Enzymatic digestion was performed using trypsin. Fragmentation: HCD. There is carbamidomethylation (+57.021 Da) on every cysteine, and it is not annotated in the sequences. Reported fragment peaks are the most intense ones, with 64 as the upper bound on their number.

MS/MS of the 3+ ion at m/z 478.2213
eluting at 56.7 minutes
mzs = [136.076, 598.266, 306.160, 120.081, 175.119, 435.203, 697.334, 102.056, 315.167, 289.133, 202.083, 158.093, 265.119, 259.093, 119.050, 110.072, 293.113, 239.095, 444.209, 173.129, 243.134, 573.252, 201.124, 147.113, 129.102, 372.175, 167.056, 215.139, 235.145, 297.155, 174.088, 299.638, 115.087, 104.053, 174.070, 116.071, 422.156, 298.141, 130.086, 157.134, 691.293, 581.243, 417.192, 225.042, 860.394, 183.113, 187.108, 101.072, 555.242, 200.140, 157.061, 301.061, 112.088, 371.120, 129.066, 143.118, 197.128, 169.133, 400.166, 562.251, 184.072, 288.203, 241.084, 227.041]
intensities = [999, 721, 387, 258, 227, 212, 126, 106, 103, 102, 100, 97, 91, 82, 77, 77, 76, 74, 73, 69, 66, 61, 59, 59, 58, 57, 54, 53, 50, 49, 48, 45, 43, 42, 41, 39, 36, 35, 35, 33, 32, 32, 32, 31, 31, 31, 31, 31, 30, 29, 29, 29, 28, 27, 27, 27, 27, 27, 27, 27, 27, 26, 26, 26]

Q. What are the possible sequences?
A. NSLEEYVYEMR
Match confidence: very strong, 99%

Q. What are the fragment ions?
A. {"175.119": "y1", "306.160": "y2", "435.203": "y3", "598.266": "y4", "299.638": "y4^2+", "697.334": "y5", "860.394": "y6", "202.083": "b2", "315.167": "b3", "444.209": "b4", "573.252": "b5", "158.093": "y1-17", "289.133": "y2-17", "417.192": "y3-18", "581.243": "y4-17", "184.072": "b2-18", "297.155": "b3-18", "298.141": "b3-17", "555.242": "b5-18", "174.088": "a2", "173.129": "int SL-28", "183.113": "int SL-18", "201.124": "int SL", "215.139": "int LE-28", "241.084": "int EE-18", "243.134": "int LE", "259.093": "int EE", "265.119": "int EY-28", "293.113": "int EY", "372.175": "int LEE", "422.156": "int EEY", "102.056": "E immonium", "104.053": "M immonium", "112.088": "R-17 immonium", "136.076": "Y immonium"}

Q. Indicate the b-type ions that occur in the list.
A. b2, b3, b4 and b5.

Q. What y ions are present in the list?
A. y1, y2, y3, y4, y5 and y6.